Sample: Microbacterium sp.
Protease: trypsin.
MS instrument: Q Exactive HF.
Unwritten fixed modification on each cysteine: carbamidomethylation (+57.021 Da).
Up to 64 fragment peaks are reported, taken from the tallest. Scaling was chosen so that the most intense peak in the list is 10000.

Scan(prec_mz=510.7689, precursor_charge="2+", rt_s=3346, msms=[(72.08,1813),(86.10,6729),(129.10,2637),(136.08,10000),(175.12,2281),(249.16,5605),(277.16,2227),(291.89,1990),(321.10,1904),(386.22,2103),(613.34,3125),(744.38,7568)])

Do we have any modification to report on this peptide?
No, there is none to report.

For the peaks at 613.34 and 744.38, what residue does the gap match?
A residue mass of 131.04, that of methionine (M), matches the observed gap of 131.04.

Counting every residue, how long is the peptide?
The peptide has 8 residues.

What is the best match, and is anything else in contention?
YLMLNPNR
Probability: 99%

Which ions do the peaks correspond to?
175.12 y1, 386.22 y3, 613.34 y5, 744.38 y6, 277.16 b2, 249.16 a2, 86.10 Imm-L/I, 136.08 Imm-Y

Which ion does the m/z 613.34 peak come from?
What appears at m/z 613.34 is y5, namely the last 5 residues (LNPNR), charge 1+.

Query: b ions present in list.
b2.